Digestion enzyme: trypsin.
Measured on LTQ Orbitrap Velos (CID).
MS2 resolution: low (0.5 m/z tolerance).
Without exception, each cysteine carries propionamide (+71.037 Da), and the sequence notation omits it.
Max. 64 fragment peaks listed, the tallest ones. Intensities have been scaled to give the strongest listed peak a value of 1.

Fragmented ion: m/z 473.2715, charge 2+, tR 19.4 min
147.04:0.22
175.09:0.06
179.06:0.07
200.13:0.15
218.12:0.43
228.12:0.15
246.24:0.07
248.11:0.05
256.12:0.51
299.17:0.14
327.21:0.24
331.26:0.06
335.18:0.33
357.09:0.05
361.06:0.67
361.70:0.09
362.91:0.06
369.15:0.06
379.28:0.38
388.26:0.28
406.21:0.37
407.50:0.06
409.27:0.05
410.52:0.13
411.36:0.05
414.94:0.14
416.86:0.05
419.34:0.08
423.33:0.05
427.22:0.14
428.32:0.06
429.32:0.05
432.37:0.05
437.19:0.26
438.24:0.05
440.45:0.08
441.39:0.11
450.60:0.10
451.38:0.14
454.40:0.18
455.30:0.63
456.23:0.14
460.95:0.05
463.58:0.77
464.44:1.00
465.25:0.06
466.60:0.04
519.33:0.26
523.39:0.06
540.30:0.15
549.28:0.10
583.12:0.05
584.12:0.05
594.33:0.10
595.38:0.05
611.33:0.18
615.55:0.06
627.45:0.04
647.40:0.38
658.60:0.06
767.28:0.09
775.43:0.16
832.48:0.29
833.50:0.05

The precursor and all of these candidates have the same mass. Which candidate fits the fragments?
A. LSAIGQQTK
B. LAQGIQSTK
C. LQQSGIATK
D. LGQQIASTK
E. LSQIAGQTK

D, i.e. LGQQIASTK.

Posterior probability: 0.99
Peak labels: 147.04: y1+, 248.11: y2+, 335.18: y3+, 406.21: y4+, 519.33: y5+, 647.40: y6+, 775.43: y7+, 832.48: y8+, 416.86: y8++, 299.17: b3+, 427.22: b4+, 540.30: b5+, 611.33: b6+, 409.27: b4-H2O+, 594.33: b6-NH3+, 388.26: y7++ or y4-H2O+, 464.44: parent-H2O++, 595.38: b6-NH3+ 13C, 833.50: y8+ 13C